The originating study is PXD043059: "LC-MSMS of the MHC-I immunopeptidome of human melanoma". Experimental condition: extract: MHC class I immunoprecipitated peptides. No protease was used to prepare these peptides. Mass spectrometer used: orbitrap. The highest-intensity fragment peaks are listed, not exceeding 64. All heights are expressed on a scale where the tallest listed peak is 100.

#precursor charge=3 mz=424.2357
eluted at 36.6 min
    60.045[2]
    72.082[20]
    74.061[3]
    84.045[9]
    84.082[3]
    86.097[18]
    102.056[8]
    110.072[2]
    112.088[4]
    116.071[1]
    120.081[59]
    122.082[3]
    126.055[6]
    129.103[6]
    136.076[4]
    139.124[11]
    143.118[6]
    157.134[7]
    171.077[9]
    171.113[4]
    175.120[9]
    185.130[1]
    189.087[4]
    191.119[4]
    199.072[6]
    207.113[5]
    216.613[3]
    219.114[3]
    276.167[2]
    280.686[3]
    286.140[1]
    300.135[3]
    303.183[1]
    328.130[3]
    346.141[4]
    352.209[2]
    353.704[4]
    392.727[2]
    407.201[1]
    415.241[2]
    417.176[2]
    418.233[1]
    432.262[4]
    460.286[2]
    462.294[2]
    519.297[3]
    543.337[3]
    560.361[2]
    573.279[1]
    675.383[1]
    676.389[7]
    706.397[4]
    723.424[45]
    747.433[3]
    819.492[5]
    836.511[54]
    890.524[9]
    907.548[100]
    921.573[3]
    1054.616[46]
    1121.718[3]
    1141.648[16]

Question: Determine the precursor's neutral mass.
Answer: 1269.685 Da, which is the difference m/z − 1.00728 multiplied by 3.

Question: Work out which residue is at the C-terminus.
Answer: Arginine, written R.

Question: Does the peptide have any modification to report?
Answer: The answer is no.

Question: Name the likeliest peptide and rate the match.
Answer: ESFAIYKRTR (99%)

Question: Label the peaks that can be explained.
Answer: y1 175.120; y2 276.167; y3 432.262; y4 560.361; y4^2 280.686; y5 723.424; y6 836.511; y7 907.548; y8 1054.616; y8^3 352.209; y9 1141.648; y3-NH3 415.241; y4-NH3 543.337; y5-NH3 706.397; y5-NH3^2 353.704; y6-NH3 819.492; y7-NH3 890.524; y8-NH3^2 519.297; b2-H2O 199.072; b3-H2O 346.141; b4-H2O 417.176; a1 102.056; a2 189.087; prec-H2O^3 418.233; int(AI-CO) 157.134; int(AI) 185.130; int(FA-CO) 191.119; int(FA) 219.114; immonium S 60.045; immonium T 74.061; immonium E-H2O 84.045; immonium K-NH3 84.082; immonium L/I 86.097; immonium R-NH3 112.088; immonium F 120.081; immonium Y 136.076